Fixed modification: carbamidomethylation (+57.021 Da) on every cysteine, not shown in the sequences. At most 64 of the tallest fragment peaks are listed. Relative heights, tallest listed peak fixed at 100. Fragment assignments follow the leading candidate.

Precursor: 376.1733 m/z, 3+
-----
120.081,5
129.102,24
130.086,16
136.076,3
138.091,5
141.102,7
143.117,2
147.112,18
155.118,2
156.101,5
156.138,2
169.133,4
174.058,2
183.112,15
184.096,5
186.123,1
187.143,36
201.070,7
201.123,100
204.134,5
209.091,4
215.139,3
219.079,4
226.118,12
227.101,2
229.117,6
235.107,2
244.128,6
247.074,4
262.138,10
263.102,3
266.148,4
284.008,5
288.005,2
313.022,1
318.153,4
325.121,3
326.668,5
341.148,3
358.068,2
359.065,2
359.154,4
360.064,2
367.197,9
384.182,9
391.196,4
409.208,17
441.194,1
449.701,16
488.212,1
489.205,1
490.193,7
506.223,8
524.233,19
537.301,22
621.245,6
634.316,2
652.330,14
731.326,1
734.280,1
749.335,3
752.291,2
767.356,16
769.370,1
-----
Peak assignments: 201.123: a2, 129.102: y1-18, 524.233: y4, 147.112: y1, 409.208: y3, 767.356: y6, 449.701: y7^2, 130.086: y1-17, 652.330: y5, 262.138: y2, 384.182: y6^2, 506.223: y4-18, 490.193: int MDKD, 244.128: y2-18, 229.117: b2, 326.668: y5^2, 120.081: immonium F, 359.154: int DKD, 219.079: int MD-28, 318.153: y5-17^2, 247.074: int MD, 391.196: y3-18, 263.102: int DF, 749.335: y6-18, 235.107: int DF-28, 634.316: y5-18, 441.194: y7-17^2
Candidate: DLMDKDFDK - 99%
Chemical formula: C48H75N11O18S | Theoretical neutral mass: 1125.5012 Da | Error: -2.8 ppm | Intensity explained: 63% | From protein: Testis-expressed protein 35 (TEX35, Q5T0J7) | Protein's organism: Homo sapiens | Measured neutral mass: 1125.498 Da | Residues the ladder does not order: D1-L2

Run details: The sample under study is from Homo sapiens. Proteolysis: trypsin. Note that fragmentation was by HCD.